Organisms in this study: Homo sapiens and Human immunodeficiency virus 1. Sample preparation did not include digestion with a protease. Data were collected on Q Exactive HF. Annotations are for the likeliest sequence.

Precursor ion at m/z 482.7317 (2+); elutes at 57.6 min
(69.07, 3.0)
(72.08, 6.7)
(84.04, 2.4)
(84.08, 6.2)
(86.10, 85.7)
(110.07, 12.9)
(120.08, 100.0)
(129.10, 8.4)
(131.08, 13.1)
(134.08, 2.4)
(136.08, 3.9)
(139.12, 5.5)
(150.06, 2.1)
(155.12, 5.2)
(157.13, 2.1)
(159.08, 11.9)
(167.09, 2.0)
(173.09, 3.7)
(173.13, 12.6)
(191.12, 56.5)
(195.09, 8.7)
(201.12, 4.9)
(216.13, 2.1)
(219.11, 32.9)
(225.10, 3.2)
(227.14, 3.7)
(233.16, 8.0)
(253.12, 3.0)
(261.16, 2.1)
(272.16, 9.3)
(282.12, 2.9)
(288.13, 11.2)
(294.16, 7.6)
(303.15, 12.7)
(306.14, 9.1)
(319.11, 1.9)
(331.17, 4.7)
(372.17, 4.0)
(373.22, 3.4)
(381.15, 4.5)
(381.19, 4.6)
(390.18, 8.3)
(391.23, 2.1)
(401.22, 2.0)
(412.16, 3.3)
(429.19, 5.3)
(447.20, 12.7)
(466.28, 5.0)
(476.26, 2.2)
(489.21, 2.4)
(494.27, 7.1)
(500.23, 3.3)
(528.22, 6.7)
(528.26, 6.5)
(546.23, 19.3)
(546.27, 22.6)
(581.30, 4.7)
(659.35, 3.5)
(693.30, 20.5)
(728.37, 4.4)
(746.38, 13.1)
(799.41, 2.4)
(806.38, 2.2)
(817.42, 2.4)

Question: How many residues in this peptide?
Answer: It has 9 residues.

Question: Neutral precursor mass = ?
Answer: The calculation (m/z − 1.00728) × 2 returns 963.449 Da.

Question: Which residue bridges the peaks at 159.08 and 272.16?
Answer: Subtraction gives 113.08, which matches the residue mass of leucine or isoleucine (L/I) (113.08).

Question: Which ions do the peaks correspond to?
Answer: immonium E-H2O = 84.04 | immonium L/I = 86.10 | immonium H = 110.07 | immonium F = 120.08 | a2+ = 131.08 | b2+ = 159.08 | int. IF-CO = 233.16 | int. IF = 261.16 | b3+ = 272.16 | y2+ = 303.15 | int. GGEH = 381.15 | b4-H2O+ = 401.22 | y4+ = 489.21 | y5-H2O+ = 528.22 | y5+ = 546.23 | y6+ = 693.30 | y7+ = 806.38

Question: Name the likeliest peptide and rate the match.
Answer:
1) SAIFGGEHF (0.98)

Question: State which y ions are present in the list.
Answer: y2, y4, y5, y6 and y7.

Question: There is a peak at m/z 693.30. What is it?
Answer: Assignment for m/z 693.30: y6+, i.e. the last 6 residues (FGGEHF), charge 1+.

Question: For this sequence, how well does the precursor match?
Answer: m/z (calc) = 482.7298; error = +4.0 ppm.